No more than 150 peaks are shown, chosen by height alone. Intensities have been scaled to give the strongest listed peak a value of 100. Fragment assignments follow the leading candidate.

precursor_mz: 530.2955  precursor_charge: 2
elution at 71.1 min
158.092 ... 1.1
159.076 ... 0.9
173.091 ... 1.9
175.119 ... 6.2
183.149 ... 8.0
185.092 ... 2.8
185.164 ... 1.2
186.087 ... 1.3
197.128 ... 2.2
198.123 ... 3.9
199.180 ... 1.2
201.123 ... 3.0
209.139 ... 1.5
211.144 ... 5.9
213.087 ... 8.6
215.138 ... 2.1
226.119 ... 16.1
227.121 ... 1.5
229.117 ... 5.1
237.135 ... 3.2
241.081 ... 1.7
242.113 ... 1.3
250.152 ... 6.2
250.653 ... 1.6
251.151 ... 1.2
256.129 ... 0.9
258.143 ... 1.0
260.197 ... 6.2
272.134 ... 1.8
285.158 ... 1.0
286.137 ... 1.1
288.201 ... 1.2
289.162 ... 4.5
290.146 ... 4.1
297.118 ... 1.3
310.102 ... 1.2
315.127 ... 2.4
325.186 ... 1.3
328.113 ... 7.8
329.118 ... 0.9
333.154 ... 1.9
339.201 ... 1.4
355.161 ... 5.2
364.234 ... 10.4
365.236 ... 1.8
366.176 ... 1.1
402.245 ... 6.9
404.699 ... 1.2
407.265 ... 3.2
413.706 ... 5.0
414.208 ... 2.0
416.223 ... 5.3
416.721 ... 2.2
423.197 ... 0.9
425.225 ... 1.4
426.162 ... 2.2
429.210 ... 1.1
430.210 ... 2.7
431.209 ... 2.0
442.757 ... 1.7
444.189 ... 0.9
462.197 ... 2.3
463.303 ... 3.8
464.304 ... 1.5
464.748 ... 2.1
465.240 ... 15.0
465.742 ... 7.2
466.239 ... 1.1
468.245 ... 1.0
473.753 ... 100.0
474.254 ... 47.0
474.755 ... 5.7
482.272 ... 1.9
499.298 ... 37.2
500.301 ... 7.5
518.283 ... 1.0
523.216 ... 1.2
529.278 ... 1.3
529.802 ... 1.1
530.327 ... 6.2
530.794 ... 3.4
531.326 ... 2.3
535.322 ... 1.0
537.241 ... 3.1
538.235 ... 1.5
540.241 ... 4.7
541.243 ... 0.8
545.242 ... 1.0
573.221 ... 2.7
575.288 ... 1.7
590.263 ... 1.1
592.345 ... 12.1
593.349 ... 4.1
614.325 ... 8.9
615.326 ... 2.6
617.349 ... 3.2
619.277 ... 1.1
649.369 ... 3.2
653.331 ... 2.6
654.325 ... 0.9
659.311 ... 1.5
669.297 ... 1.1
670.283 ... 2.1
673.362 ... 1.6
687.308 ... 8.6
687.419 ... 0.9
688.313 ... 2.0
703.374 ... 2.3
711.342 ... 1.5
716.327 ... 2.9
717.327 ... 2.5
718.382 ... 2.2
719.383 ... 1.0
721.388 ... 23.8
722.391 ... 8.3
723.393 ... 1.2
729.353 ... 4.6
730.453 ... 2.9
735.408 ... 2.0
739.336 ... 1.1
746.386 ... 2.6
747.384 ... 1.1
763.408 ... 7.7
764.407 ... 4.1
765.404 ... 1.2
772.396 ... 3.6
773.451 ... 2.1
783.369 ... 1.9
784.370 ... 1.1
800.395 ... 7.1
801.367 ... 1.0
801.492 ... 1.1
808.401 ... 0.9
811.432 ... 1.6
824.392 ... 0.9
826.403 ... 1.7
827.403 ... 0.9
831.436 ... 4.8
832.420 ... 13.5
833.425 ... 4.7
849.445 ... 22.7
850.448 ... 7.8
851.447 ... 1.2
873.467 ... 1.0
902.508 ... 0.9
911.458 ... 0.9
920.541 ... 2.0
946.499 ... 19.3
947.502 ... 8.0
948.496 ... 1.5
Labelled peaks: y8++ (473.75), y8++ isotope (474.25), y6 (721.39), y7 (849.45), y8 (946.50), PQ internal (226.12), y8-NH3++ (465.24), y7-NH3 (832.42), y5 (592.35), PQEGQF internal (687.31), y6 isotope (722.39), a2 (183.15), y8 isotope (947.50), y7 isotope (850.45), y8-NH3++ isotope (465.74), b7 (800.40), y2 (260.20), b2 (211.14), y8++ 2nd isotope (474.76), y7-H2O++ (416.22), PQE internal (355.16), y7-H2O (831.44), PQEGQ internal (540.24), y7-NH3 isotope (833.43), y5 isotope (593.35), PQ-CO internal (198.12), a7 (772.40), y3 (407.27), b6 (653.33), QEG internal (315.13), EGQF internal (462.20), y6-H2O (703.37), y7-H2O++ isotope (416.72), y8-H2O++ (464.75), PQEGQF internal isotope (688.31), GQF internal (333.15), b7-NH3 (783.37), PQ internal isotope (227.12), b3 (339.20), y7++ (425.23), GQ internal (186.09), QEG-H2O internal (297.12), y6 2nd isotope (723.39), y7 2nd isotope (851.45), GQ-CO internal (158.09), b7-NH3 isotope (784.37), b4 (468.25), y4 (535.32), PQEGQ internal isotope (541.24)
Likeliest peptide: IPQEGQFIK [0.99]
PTMs: none; Elemental formula: C49H78N12O14; Monoisotopic mass: 1058.5760 Da; Precursor mass error: +0.4 ppm; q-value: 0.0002; Source protein: Isocitrate dehydrogenase [NADP] (icd, O67480); Measured neutral mass: 1058.576 Da; Termini: one end was not made by the enzyme; Residues the ladder does not order: I8-K9

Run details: Sample organism: Aquifex aeolicus. Experimental condition: strain: VF5; material: cells; medium: SME mineral medium with thiosulfate under H2/CO2; time: late exponential phase; extract: total protein extract (5% SDS), S-Trap digestion. For digestion, trypsin was used. Run on Q Exactive, fragmented with HCD.